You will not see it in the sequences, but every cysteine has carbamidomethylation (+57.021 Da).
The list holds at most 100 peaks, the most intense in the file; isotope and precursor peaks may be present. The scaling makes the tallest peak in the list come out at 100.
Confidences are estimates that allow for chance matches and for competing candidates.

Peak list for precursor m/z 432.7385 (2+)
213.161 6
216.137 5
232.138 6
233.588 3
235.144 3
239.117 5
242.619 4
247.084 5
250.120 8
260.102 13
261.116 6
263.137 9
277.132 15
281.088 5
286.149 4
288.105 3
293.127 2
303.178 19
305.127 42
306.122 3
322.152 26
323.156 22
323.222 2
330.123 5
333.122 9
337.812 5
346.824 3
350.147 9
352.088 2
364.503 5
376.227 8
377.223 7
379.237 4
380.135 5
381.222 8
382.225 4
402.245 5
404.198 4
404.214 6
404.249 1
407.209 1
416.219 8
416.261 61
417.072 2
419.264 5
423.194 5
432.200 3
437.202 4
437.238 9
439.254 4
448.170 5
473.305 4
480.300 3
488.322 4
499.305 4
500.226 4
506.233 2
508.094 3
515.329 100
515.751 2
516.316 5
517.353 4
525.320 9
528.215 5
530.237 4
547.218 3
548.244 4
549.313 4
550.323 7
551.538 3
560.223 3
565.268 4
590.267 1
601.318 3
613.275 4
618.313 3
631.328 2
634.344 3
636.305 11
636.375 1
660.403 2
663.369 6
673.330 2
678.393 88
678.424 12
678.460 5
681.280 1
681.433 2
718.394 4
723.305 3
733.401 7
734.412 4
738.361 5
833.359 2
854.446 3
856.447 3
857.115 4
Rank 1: WYVIAGR
Posterior probability: 0.99
Modified residues: none
Monoisotopic mass: 863.4654 Da
Precursor error: -3.4 ppm
Explained intensity: 43%
Bonds covered: 5 of 6
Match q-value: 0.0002
Protein match: Localization factor PodJL (podJ, B8GXA0)
Position in protein: 856-862
Organism: Caulobacter vibrioides
Observed mass: 863.462 Da
Order not shown by the fragments: G6-R7
Identified fragments: {"232.138": "y2", "303.178": "y3", "416.261": "y4", "515.329": "y5", "678.393": "y6", "350.147": "b2", "286.149": "y3-NH3", "322.152": "a2", "213.161": "internal VI", "235.144": "internal YV-CO", "263.137": "internal YV"}

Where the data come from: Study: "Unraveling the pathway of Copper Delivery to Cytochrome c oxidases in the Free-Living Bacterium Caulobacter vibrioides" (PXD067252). The sample was obtained from Caulobacter vibrioides NA1000. Recorded for this sample: strain: NA1000; material: whole cells. The digesting enzyme was trypsin. Source instrument: timsTOF Pro.